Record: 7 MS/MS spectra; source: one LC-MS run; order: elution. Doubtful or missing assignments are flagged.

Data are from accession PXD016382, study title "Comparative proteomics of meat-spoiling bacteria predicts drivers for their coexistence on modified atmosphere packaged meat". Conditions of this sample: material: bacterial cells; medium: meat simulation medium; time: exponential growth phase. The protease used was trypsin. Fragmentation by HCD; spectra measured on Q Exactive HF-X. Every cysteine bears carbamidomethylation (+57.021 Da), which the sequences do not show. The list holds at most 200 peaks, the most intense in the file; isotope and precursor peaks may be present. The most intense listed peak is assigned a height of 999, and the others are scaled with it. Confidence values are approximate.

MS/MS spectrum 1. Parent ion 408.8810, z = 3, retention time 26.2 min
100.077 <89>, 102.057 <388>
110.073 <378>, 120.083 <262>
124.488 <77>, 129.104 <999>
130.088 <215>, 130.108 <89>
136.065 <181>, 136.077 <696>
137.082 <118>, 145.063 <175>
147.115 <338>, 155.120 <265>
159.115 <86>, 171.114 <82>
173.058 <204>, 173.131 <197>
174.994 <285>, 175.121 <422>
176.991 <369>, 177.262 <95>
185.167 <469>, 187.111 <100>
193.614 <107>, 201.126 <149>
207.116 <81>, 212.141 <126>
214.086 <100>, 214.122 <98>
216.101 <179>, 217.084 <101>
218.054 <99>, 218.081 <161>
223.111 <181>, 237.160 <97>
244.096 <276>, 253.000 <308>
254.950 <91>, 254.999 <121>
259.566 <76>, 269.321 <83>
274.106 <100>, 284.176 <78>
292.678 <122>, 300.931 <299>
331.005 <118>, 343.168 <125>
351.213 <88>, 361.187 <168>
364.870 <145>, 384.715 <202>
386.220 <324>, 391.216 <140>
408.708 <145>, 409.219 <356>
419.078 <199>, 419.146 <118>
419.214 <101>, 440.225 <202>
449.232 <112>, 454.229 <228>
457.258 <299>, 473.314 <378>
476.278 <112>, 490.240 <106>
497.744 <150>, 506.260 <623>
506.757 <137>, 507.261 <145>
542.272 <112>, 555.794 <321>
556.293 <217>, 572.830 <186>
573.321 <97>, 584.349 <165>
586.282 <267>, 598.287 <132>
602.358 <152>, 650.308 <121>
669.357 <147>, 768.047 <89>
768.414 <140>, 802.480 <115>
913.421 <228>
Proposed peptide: DGSYTVEPTKK
Confidence: 0.95
Modifications: none
Bond coverage: 6 of 10
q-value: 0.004
Fragment assignments: 129.104 -> y1-H2O, 136.077 -> Imm-Y, 102.057 -> Imm-E, 473.314 -> y4, 147.115 -> y1, 130.088 -> y1-NH3, 173.058 -> b2, 145.063 -> a2, 584.349 -> y5-H2O, 602.358 -> y5, 292.678 -> y5-H2O++, 137.082 -> Imm-Y iso1, 802.480 -> y7, 237.160 -> y4++, 130.108 -> y1-H2O iso1, 351.213 -> y6++

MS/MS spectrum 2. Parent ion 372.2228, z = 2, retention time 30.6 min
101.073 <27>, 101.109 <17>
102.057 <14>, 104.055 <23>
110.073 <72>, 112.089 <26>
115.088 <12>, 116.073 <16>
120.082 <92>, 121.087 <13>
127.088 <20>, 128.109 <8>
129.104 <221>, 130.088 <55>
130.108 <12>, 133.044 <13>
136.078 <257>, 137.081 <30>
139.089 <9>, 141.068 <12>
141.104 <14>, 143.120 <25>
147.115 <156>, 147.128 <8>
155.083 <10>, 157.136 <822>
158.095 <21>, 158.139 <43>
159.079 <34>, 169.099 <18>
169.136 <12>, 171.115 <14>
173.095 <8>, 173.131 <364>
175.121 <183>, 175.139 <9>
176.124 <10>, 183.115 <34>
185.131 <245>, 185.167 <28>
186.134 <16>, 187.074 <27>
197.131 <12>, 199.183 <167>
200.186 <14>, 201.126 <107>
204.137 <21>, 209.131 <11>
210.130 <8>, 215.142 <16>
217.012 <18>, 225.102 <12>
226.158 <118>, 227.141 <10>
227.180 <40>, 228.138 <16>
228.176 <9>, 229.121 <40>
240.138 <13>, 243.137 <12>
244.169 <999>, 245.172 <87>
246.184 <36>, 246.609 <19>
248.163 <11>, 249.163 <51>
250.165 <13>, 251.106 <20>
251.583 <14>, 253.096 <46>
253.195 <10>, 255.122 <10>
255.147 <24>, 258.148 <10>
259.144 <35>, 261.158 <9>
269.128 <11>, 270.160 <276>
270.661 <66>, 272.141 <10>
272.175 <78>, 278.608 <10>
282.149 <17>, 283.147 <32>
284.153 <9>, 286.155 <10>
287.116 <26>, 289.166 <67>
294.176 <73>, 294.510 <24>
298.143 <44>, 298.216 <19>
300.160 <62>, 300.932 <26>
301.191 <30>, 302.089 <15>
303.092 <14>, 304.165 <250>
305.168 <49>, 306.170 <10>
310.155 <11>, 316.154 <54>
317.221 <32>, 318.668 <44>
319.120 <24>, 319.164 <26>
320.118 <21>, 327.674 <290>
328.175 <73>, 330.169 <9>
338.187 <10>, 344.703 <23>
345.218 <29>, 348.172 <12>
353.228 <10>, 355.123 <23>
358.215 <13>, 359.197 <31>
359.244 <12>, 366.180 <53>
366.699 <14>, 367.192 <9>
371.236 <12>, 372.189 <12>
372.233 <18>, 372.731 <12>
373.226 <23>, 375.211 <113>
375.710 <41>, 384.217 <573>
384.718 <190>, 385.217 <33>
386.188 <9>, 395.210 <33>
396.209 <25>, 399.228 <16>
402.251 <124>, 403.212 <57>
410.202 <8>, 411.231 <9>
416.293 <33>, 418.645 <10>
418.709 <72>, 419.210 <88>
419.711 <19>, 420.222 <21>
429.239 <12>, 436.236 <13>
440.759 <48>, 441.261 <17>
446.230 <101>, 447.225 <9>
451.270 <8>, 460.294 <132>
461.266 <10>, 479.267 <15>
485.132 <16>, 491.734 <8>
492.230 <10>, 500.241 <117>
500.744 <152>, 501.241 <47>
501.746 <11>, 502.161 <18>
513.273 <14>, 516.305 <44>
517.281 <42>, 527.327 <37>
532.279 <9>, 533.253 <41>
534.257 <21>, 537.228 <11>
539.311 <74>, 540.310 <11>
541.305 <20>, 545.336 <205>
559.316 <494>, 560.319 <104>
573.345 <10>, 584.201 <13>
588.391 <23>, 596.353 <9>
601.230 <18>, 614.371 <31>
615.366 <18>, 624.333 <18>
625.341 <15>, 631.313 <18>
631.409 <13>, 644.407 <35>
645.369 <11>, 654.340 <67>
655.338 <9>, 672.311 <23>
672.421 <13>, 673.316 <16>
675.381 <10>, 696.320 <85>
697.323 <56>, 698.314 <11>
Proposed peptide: AIISDPK
Confidence: 0.80
Not ruled out: another sequence or form (0.20)
Fragment assignments: 244.169 -> y2, 157.136 -> a2, 559.316 -> y5, 185.131 -> b2, 129.104 -> y1-H2O, 147.115 -> y1, 226.158 -> y2-H2O, 560.319 -> y5 iso1, 446.230 -> y4, 245.172 -> y2 iso1, 130.088 -> y1-NH3, 316.154 -> ISD internal, 298.143 -> ISD-H2O internal, 158.139 -> a2 iso1, 359.197 -> y3, 541.305 -> y5-H2O, 298.216 -> b3, 101.109 -> Imm-K, 186.134 -> b2 iso1, 130.108 -> y1-H2O iso1, 429.239 -> IISD internal, 227.141 -> y2-NH3
Further peaks fit a co-eluting peptide: CGHM[+15.9949]VLMPR, 3+, precursor 372.85. Ions: 175.121 -> y1, 272.175 -> y2, 355.123 -> b3, 502.161 -> b4, 516.305 -> y4, 601.230 -> b5

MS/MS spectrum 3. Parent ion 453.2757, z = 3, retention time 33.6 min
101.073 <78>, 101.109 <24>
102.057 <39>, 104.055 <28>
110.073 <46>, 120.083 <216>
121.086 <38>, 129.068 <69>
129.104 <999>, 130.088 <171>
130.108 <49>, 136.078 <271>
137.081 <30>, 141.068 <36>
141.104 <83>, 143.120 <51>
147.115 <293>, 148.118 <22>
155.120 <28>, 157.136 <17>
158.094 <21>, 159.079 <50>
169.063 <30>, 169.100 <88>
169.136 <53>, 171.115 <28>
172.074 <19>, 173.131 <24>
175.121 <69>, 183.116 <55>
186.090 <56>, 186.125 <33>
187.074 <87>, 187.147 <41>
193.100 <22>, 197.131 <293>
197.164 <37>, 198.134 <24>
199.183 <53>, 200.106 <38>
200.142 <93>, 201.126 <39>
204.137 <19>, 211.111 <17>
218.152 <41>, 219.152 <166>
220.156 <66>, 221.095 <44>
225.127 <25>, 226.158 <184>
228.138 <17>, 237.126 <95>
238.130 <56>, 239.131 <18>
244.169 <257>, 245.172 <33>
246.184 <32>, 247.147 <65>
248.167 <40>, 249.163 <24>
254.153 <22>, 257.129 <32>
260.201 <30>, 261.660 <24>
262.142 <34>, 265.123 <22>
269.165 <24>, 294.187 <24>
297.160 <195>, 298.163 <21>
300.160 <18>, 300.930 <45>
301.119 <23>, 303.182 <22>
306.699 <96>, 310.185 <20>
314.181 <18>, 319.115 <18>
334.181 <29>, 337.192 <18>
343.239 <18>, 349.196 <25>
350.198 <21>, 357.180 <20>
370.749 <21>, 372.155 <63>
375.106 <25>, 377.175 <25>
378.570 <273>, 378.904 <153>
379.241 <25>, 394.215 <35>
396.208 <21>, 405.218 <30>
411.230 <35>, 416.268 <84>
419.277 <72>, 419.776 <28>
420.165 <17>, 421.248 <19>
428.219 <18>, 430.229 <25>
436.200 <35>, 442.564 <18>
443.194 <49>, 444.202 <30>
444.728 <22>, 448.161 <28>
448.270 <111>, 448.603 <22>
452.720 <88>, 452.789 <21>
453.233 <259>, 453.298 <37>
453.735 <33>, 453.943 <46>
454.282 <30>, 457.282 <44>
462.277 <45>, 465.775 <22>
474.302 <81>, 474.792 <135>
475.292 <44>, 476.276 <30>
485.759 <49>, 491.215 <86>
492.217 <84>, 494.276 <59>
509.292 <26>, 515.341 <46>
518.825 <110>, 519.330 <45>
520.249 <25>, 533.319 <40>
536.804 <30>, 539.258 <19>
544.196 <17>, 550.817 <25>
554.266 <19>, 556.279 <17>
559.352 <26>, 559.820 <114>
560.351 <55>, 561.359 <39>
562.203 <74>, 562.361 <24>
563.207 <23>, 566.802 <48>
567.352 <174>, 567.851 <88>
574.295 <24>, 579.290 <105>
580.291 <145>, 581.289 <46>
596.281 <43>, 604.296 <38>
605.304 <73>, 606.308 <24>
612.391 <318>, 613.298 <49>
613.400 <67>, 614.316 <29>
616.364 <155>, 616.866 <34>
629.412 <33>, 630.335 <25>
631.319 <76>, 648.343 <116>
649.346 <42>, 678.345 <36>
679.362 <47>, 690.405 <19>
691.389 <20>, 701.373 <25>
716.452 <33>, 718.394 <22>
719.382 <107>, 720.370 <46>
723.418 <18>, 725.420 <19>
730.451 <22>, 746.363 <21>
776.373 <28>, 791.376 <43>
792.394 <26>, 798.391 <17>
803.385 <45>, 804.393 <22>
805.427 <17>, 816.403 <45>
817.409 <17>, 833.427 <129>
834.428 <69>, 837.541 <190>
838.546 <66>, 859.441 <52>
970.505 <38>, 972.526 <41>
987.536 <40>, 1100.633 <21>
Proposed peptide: no reliable match

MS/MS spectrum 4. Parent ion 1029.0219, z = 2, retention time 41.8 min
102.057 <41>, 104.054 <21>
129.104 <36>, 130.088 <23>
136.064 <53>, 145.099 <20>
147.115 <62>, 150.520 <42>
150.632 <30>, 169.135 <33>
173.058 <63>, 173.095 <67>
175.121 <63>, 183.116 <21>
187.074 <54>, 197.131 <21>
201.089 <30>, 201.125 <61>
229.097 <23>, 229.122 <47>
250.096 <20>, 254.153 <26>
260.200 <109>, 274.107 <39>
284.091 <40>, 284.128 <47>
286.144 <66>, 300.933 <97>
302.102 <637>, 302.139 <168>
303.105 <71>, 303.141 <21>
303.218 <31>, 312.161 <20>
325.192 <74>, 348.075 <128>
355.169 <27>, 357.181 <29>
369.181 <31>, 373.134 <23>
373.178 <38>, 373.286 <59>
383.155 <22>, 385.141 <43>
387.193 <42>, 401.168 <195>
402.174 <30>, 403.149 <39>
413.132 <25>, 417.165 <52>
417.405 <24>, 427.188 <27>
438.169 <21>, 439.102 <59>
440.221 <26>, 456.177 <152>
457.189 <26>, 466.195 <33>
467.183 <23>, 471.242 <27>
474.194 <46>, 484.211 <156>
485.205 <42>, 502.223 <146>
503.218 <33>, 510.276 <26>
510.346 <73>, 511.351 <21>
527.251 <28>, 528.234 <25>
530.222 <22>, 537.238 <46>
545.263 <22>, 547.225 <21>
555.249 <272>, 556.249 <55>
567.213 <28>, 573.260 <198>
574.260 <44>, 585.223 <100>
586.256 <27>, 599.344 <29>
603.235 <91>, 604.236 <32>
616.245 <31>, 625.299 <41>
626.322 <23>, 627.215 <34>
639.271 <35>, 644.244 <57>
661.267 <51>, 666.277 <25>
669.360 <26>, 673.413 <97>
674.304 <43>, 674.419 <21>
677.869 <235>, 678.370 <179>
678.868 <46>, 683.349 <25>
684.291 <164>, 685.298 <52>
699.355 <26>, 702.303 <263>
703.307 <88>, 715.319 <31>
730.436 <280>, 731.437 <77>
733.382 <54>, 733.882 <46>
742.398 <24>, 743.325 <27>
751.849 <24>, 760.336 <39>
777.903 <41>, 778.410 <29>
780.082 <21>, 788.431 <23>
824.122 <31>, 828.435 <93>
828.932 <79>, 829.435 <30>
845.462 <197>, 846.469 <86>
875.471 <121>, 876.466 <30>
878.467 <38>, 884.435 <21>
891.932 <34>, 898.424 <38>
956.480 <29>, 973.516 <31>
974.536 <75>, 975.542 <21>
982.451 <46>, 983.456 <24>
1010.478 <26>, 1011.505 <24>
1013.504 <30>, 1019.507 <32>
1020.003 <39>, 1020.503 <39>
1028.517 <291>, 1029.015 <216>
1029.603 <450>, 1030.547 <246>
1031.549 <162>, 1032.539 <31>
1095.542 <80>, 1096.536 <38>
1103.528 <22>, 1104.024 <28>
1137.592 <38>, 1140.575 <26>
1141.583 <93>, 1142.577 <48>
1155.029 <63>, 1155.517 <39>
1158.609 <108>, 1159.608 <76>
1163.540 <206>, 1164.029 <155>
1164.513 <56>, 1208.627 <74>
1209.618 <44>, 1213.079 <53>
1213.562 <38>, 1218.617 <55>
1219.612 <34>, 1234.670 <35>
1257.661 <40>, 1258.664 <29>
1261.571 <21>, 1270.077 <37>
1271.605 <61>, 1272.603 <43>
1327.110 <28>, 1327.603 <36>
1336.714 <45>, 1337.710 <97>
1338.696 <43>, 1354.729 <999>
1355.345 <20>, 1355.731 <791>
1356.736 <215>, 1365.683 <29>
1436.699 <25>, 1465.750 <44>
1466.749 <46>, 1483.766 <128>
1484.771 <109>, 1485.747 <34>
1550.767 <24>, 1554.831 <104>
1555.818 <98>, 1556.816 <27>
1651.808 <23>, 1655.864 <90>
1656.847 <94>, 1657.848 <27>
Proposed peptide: DGEVTQEPVNGSNGYHIIK
Confidence: 0.90
Modifications: none
Bond coverage: 11 of 18
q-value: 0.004
Protein: Foldase protein PrsA (prsA, A0AAW9K647)
Protein positions: 207-225
Fragment assignments: 302.102 -> b3, 730.436 -> y6, 1029.015 -> parent++, 401.168 -> b4, 484.211 -> b5-H2O, 502.223 -> b5, 260.200 -> y2, 673.413 -> y5, 1656.847 -> y15, 731.437 -> y6 iso1, 510.346 -> y4, 303.105 -> b3 iso1, 286.144 -> GEV internal, 173.058 -> b2, 147.115 -> y1, 373.286 -> y3, 387.193 -> GEVT internal, 102.057 -> Imm-E, 284.091 -> b3-H2O, 274.107 -> a3, 878.467 -> y16++, 1213.562 -> b12, 373.178 -> a4, 129.104 -> y1-H2O, 402.174 -> b4 iso1, 1657.848 -> y15 iso1, 355.169 -> QEP internal, 471.242 -> GYHI internal, 440.221 -> EPVN internal, 130.088 -> y1-NH3, 383.155 -> b4-H2O, 674.419 -> y5 iso1, 511.351 -> y4 iso1

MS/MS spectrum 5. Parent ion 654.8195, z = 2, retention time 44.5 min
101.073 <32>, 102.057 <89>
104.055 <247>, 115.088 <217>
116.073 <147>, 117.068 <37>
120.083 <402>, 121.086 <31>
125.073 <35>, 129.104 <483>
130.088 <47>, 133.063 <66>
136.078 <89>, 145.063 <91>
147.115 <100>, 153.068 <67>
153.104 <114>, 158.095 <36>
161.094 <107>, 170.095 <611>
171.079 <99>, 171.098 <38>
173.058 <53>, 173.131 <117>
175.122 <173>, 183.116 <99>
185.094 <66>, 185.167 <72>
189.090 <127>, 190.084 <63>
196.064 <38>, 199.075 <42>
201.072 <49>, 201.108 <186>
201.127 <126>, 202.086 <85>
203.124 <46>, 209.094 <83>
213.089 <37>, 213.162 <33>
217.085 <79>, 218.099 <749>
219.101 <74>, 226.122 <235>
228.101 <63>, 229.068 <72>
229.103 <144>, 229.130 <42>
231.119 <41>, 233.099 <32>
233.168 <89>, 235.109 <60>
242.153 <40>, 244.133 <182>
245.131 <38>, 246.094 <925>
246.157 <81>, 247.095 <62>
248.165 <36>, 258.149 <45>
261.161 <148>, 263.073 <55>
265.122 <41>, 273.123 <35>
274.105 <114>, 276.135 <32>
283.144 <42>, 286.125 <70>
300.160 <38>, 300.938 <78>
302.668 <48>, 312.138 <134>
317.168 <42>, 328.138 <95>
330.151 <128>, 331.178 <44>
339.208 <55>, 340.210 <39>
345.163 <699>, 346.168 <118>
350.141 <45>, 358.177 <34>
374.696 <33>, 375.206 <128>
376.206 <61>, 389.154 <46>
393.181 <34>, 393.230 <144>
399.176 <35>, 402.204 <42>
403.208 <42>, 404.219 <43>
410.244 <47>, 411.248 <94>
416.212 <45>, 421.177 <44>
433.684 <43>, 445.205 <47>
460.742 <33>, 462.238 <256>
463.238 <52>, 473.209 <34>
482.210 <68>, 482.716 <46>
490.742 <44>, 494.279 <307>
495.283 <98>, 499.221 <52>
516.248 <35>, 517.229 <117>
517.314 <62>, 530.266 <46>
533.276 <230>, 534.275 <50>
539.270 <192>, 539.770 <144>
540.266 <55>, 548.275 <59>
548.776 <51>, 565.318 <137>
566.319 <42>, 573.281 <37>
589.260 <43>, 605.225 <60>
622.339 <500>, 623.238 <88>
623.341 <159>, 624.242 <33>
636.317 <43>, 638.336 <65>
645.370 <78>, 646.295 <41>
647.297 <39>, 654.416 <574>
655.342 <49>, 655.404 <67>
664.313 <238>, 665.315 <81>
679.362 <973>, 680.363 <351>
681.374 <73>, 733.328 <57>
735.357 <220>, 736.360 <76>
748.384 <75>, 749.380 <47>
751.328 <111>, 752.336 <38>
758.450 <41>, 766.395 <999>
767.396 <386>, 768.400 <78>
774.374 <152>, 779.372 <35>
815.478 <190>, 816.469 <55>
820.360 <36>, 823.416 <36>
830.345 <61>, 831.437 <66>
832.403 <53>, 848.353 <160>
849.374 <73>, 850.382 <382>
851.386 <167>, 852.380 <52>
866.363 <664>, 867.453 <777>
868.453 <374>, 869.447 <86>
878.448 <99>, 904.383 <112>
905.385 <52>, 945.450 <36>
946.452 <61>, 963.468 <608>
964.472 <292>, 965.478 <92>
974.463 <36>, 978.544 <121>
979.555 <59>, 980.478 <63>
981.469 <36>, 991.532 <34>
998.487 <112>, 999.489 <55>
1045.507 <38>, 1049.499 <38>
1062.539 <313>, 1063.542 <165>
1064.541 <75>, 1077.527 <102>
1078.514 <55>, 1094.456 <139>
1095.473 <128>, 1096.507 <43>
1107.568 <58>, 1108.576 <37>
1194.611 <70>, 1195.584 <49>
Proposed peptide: no peptide assigned

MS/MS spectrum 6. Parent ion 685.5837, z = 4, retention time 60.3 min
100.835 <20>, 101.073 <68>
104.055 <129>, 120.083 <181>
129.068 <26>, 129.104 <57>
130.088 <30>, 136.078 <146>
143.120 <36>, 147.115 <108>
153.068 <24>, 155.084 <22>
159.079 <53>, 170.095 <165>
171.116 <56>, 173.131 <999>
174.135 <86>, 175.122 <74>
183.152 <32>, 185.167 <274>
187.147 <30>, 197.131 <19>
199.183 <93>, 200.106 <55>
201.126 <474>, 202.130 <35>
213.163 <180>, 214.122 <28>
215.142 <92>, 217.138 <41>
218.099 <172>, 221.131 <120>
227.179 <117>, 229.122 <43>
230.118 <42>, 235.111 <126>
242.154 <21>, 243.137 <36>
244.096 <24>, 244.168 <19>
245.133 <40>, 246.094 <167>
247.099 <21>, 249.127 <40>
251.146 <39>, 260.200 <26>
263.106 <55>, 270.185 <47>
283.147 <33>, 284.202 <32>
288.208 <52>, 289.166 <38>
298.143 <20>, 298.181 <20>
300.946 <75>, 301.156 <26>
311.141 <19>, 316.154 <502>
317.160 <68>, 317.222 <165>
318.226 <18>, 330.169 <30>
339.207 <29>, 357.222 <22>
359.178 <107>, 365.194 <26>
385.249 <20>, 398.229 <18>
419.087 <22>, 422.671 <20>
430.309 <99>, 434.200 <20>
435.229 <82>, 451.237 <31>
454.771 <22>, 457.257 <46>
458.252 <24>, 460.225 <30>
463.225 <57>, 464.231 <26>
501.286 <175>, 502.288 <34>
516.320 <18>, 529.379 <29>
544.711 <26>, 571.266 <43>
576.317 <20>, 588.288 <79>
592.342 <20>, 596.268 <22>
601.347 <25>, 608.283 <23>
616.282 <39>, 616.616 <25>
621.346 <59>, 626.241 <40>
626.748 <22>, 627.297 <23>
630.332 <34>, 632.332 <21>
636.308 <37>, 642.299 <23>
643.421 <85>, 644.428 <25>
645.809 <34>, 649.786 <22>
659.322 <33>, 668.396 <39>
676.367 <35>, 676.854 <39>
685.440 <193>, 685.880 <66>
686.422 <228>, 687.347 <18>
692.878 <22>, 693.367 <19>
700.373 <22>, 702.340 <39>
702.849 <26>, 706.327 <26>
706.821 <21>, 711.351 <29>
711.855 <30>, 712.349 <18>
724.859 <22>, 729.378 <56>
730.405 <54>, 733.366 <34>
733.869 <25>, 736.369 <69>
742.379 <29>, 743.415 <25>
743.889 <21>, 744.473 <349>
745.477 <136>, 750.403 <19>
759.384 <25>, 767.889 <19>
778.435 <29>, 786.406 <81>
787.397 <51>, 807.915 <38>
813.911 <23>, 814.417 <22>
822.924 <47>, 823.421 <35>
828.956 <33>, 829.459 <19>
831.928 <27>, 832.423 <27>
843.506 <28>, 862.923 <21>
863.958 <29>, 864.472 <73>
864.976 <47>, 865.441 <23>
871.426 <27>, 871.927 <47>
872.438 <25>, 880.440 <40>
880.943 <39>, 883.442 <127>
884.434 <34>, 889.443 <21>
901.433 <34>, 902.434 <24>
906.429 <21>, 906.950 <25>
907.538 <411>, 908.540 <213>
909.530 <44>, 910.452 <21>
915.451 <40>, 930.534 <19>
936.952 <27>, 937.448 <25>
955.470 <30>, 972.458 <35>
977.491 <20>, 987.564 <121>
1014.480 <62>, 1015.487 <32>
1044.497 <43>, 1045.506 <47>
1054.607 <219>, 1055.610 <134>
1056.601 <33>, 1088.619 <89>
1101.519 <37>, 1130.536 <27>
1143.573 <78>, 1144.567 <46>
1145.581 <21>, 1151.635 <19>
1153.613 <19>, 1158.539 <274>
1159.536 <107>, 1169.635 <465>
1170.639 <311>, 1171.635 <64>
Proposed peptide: unassigned

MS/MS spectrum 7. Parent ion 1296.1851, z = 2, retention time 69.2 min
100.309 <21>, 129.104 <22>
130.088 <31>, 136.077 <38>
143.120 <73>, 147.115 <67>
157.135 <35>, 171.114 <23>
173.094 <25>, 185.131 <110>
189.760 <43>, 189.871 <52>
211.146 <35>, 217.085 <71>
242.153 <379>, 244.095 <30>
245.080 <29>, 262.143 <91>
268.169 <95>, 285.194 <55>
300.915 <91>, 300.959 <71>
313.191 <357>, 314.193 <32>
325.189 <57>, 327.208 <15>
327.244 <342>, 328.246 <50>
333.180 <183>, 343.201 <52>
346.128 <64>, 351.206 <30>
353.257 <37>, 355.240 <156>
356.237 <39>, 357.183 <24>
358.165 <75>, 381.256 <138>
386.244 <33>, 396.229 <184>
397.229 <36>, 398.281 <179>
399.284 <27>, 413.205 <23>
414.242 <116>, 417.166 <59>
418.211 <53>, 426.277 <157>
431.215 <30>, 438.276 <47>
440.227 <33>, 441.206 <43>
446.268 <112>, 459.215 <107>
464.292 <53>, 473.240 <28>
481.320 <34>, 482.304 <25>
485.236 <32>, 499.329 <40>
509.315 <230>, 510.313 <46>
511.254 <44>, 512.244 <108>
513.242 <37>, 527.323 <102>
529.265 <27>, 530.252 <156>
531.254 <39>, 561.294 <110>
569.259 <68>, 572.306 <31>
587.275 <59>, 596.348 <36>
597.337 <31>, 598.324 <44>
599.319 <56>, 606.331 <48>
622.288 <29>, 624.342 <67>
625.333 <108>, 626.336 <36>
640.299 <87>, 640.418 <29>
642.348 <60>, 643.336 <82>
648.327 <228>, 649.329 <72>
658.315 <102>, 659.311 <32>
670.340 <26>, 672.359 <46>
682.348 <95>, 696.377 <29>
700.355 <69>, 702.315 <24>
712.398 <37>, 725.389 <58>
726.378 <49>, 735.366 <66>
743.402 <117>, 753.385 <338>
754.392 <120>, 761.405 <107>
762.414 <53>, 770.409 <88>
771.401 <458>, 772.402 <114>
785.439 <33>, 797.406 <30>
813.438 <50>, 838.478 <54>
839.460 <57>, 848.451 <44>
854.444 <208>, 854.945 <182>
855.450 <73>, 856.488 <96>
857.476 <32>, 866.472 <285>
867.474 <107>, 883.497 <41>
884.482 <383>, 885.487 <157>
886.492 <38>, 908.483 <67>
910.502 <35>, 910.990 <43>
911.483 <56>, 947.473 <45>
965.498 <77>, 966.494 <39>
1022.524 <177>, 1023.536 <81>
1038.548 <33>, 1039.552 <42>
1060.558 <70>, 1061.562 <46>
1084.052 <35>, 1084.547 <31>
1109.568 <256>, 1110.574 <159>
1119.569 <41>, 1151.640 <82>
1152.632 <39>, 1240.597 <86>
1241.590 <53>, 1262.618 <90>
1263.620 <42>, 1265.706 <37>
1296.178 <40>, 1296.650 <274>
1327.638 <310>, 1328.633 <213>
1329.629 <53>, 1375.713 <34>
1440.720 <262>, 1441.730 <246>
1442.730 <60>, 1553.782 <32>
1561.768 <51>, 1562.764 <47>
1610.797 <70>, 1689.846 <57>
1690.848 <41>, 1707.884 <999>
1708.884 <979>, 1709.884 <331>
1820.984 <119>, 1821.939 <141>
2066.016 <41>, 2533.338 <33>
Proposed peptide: no reliable match